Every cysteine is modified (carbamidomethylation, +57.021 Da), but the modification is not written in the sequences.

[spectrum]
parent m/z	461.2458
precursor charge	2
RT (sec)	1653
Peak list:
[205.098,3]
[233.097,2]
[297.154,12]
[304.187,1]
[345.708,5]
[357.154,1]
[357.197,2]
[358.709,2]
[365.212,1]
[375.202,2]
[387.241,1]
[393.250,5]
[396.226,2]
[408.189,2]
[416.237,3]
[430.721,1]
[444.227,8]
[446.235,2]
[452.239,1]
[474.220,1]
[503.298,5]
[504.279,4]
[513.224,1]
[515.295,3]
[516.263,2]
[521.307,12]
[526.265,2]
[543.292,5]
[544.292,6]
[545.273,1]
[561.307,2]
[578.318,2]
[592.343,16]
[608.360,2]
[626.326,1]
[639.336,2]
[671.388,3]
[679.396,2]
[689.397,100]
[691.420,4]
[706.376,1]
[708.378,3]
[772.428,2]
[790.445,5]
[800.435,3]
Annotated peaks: 205.098 is a2, 233.097 is b2, 297.154 is internal PAQ, 375.202 is internal QFV, 393.250 is y3, 444.227 is internal PAQF, 452.239 is p-H2O²⁺, 503.298 is y4-H2O, 504.279 is y4-NH3, 521.307 is y4, 543.292 is internal PAQFV, 592.343 is y5, 689.397 is y6, 772.428 is y7-H2O, 790.445 is y7
Rank 1: MTPAQFVK
Confidence in the match: near certain
Modified residues: none
Elemental formula: C42H68N10O11S
Theoretical neutral mass: 920.4790 Da
Intensity explained: 74%
Cleavages seen: 5 of 7
Protein match: site-specific DNA-methyltransferase (adenine-specific) (CCNA_00869, A0A0H3C6H9)
Location: 1-8
Measured neutral mass: 920.477 Da
Order not shown by the fragments: F6-K8

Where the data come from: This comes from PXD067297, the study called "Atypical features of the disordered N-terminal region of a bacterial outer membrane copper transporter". This sample is of Caulobacter vibrioides NA1000 origin. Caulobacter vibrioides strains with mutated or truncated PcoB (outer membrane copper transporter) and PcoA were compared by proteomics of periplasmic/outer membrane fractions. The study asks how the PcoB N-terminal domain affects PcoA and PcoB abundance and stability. Sample conditions: strain: NA1000; medium: PYE. The peptides result from digestion with trypsin. Instrument of acquisition: timsTOF Pro.